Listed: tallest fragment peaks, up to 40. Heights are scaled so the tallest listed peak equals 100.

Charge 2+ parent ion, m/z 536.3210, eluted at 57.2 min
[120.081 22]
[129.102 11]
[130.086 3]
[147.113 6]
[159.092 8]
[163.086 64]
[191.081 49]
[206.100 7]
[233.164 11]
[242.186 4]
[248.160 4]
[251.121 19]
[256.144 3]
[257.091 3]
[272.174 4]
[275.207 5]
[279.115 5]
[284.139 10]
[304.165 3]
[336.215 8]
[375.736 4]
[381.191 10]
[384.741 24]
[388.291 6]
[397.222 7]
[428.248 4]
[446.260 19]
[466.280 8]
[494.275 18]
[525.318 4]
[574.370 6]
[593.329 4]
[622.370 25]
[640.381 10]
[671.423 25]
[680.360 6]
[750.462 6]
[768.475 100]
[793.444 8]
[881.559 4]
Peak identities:
| m/z | ion |
|---|---|
| 147.113 | y1 |
| 275.207 | y2 |
| 388.291 | y3 |
| 574.370 | y4 |
| 671.423 | y5 |
| 336.215 | y5++ |
| 768.475 | y6 |
| 384.741 | y6++ |
| 881.559 | y7 |
| 191.081 | b1 |
| 304.165 | b2 |
| 129.102 | y1-H2O |
| 130.086 | y1-NH3 |
| 163.086 | a1 |
| 242.186 | int. LK |
| 256.144 | int. PW-CO |
| 284.139 | int. PW |
| 381.191 | int. PPW |
| 397.222 | int. PWL |
| 494.275 | int. IPPW |
| 525.318 | int. PWLK |
| 622.370 | int. PPWLK |
| 120.081 | imm(F) |
| 159.092 | imm(W) |
Hits:
1. (+43.01)-FIPPWLKK, probability 0.99
Mods: carbamylation on the N-terminus
Calculated monoisotopic mass: 1070.6277 Da
Mass error: -0.2 ppm
Intensity explained: 78%
Backbone bonds with an ion: 7 of 7
Source protein: Band 4.1-like protein 2 (EPB41L2, O43491)
Protein positions: 77-84
Precursor neutral mass: 1070.627 Da

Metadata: The sample analysed here came from Homo sapiens. Conditions of this sample: clinical group: histologically normal; time: fetal; material: testis; extract: basic reversed-phase peptide fractionation; method: basic reversed-phase fractionation, LTQ Orbitrap Elite; fraction: 03. Enzymatic digestion was performed using trypsin. Ions fragmented via HCD.